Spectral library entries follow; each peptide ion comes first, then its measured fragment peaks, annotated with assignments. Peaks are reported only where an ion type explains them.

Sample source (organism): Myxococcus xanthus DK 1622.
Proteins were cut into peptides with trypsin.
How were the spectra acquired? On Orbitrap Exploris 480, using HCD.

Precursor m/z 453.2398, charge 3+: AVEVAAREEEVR
274.187 15 y2
300.156 4 b3
409.213 2 y6^2
444.733 4 y7^2
480.249 18 y8^2
529.783 30 y9^2
585.300 10 y10-H2O^2
594.305 100 y10^2
643.839 6 y11^2
942.458 2 y8-NH3
Certainty: 99%

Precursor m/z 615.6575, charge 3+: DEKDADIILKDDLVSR
415.186 18 internal DADI
416.731 45 y7^2
473.276 30 y8^2
474.306 29 y4
534.303 52 y14^3
571.313 87 b10^2
577.319 39 y15^3
586.361 39 y10^2
589.328 43 y5
609.984 48 precursor-NH3^3
674.261 37 b6
679.389 30 y12^2
704.357 100 y6
736.902 86 y13^2
787.345 59 b7
800.951 68 y14^2
832.452 94 y7
882.407 46 b8-H2O
900.437 38 b8
945.538 81 y8
Certainty: 99%

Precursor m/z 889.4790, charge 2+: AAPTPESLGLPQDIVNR
289.164 6 y2
296.161 5 internal PTP
314.136 5 internal PES
341.182 9 b4
388.230 6 y3
425.203 6 internal PTPE
501.317 8 y4
597.325 13 y11-H2O^2
719.388 83 y13^2
769.916 5 y14^2
809.427 15 y15-H2O^2
809.934 17 y15-NH3^2
818.439 65 y15^2
841.452 100 y7
853.954 8 y16^2
880.470 12 precursor-H2O^2
880.955 7 precursor-NH3^2
909.504 5 a10
937.496 13 b10
954.545 13 y8
1011.557 52 y9
1124.653 13 y10
1211.673 21 y11
1340.716 7 y12
1437.770 63 y13
1538.830 5 y14
1635.882 6 y15
Certainty: 99%

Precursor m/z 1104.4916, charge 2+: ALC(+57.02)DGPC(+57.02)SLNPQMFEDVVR
617.329 8 y5
764.396 19 y6
846.396 11 y14^2
895.434 10 y7
1088.455 10 b10
1120.547 100 y9
1234.589 42 y10
1347.678 14 y11
1434.707 11 y12
1691.793 13 y14
1748.823 8 y15
1863.826 8 y16
Certainty: 90%